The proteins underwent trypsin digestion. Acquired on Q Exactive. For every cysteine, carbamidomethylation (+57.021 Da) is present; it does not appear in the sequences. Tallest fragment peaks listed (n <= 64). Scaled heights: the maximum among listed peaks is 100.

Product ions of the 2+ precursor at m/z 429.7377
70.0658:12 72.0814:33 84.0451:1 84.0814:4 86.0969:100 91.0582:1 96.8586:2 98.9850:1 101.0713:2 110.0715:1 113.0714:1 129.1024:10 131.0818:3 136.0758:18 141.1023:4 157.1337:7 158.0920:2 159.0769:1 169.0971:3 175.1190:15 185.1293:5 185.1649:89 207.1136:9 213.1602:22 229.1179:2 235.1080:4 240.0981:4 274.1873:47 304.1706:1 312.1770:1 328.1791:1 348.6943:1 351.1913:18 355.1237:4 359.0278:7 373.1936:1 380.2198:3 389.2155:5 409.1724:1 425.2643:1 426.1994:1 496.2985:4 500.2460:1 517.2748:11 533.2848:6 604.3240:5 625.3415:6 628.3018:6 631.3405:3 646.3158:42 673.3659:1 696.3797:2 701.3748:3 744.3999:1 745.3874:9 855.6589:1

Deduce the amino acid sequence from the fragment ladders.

Neutral precursor mass: 857.461 Da, from m/z 429.7377 at charge 2+.

y ladder from the C-terminus, baseline water + proton = 19.018:
y1 175.1190: +156.1012 = R
y2 274.1873: +99.0683 = V
y3 389.2155: +115.0282 = D
y4 517.2748: +128.0593 = Q
y5 646.3158: +129.0410 = E
y6 745.3874: +99.0716 = V
Beyond the last y ion, up to the whole peptide (MH+): 113.08 = L/I

Sequence matched: LVEQDVR (theoretical mass 857.461 Da). Caveat: nothing in these steps tells L from I.

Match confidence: 99%
Marked peaks:
ion	m/z
immonium V	72.0814
immonium E-H2O	84.0451
immonium L/I	86.0969
immonium Q	101.0713
y1-NH3	158.0920
y1	175.1190
a2	185.1649
b2	213.1602
VE internal	229.1179
y2	274.1873
y6++	373.1936
y3	389.2155
y4-NH3	500.2460
y4	517.2748
y5-H2O	628.3018
y5	646.3158
y6	745.3874
Probably co-isolated: YAEALHR (2+), giving b2 235.1080, y2 312.1770, y3 425.2643, y4 496.2985, y5 625.3415, y6 696.3797